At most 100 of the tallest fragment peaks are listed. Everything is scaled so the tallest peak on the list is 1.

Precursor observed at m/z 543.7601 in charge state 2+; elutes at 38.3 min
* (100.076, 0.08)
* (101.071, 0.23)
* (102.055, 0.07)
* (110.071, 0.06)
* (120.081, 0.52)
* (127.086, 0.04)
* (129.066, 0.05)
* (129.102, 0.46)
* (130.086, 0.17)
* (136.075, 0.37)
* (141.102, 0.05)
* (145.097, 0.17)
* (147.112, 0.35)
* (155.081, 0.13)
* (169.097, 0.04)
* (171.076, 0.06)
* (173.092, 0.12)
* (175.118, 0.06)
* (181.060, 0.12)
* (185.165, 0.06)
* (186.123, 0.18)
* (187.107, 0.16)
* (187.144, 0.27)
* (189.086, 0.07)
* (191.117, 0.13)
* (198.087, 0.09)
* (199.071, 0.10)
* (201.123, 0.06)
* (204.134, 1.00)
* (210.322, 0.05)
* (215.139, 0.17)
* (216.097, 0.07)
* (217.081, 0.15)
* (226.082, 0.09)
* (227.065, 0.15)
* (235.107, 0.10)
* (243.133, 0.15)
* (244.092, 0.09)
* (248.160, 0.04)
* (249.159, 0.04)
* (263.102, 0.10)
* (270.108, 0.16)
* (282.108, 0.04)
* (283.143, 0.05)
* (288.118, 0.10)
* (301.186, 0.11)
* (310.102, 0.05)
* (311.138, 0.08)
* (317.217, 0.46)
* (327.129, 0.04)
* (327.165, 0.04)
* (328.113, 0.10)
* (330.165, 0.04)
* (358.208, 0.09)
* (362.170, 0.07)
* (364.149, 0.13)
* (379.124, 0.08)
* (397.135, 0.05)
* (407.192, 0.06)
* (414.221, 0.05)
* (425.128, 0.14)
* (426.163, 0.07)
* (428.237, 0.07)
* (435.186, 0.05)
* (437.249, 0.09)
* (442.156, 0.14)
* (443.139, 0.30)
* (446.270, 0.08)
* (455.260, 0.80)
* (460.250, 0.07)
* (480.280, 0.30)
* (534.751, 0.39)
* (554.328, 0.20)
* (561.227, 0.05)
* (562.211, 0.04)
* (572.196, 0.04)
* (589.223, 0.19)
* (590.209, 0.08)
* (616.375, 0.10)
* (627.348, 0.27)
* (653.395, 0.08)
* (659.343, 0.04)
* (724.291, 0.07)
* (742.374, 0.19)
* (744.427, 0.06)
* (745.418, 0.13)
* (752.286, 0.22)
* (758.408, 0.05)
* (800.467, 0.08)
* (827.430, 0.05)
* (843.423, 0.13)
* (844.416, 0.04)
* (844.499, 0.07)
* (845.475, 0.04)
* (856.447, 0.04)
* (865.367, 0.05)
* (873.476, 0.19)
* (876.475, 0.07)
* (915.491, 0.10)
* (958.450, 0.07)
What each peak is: {"y1 +K": 147.112, "y2 +G": 204.134, "y3 +L": 317.217, "y4 +Y": 480.280, "y5 +F": 627.348, "y6 +D": 742.374, "y7 +T": 843.423, "y8 +D": 958.450, "b2 +QD": 244.092, "y1-H2O": 129.102, "y1-NH3": 130.086, "y2-H2O": 186.123, "y2-NH3": 187.107, "b2-H2O": 226.082, "b2-NH3": 227.065, "b3-H2O": 327.129, "b3-NH3": 328.113, "b4-H2O": 442.156, "b4-NH3": 443.139, "b5-H2O": 589.223, "b5-NH3": 590.209, "b6-H2O": 752.286, "b7-H2O": 865.367, "a1": 101.071, "a2": 216.097, "precursor-H2O²⁺": 534.751, "internal-DT-CO": 189.086, "internal-DT-H2O": 199.071, "internal-DT": 217.081, "internal-DF-CO": 235.107, "internal-DF": 263.102, "internal-FY-CO": 283.143, "internal-FY": 311.138, "internal-TDF": 364.149, "internal-DFY": 426.163, "Imm-F": 120.081, "Imm-Y": 136.075}
Candidate peptides:
1. QDTDFYLGK [99%]
Modified residues: none
Share of listed intensity explained: 56%
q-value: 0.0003
From protein: Large ribosomal subunit protein eL33 (LOC116289970, A0A6P8HJL8)
Stretches of unproven order: none

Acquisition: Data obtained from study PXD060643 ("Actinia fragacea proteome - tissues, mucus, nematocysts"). Sample from Actinia fragacea. Sample details: material: nematocysts; extract: SDT buffer protein extract, trypsin digest. The enzyme used for digestion was trypsin. Instrument of acquisition: Q Exactive HF.